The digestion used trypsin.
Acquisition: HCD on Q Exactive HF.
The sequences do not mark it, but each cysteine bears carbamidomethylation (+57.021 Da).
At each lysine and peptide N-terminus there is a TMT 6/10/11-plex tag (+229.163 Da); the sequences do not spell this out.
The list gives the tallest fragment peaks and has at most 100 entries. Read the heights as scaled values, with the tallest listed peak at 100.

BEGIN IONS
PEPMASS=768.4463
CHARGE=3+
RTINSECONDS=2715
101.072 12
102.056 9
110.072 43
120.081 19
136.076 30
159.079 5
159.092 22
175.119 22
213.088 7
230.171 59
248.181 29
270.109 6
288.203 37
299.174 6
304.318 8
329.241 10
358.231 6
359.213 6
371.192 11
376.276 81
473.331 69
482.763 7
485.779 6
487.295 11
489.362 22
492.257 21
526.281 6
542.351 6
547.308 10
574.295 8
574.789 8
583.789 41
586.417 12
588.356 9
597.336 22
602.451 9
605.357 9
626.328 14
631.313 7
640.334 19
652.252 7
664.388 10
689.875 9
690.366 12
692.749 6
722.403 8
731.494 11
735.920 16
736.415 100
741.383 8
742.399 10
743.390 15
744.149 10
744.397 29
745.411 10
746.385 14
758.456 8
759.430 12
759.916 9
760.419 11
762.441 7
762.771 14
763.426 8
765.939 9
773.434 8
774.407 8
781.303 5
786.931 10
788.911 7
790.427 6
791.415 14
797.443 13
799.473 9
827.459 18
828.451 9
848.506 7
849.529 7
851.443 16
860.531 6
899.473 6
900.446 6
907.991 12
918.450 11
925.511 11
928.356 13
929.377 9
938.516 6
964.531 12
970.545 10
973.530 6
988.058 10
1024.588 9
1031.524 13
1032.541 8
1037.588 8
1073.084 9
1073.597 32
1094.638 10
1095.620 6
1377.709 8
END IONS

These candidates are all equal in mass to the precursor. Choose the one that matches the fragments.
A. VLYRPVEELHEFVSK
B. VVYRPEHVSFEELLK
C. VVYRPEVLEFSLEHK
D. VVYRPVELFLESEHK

Option B: VVYRPEHVSFEELLK. Matching the b and y ions to the spectrum gives 4 for A, 16 for B, 6 for C and 5 for D.

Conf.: confident, 99%
Annotated peaks: y1 at 376.276; y2 at 489.362; y3 at 602.451; y4 at 731.494; y5 at 860.531; y7 at 1094.638; y13(2+) at 938.516; y14(2+) at 988.058; b1 at 329.241; b6(2+) at 487.295; b8(2+) at 605.357; b10(2+) at 722.403; b11(2+) at 786.931; b12(2+) at 851.443; b13(2+) at 907.991; b14(2+) at 964.531; y8-H2O(2+) at 588.356; b7-NH3(2+) at 547.308; b13-NH3(2+) at 899.473; precursor-H2O(3+) at 762.441; precursor-NH3(3+) at 762.771; E immonium at 102.056; H immonium at 110.072; F immonium at 120.081; Y immonium at 136.076; tag ion at 230.171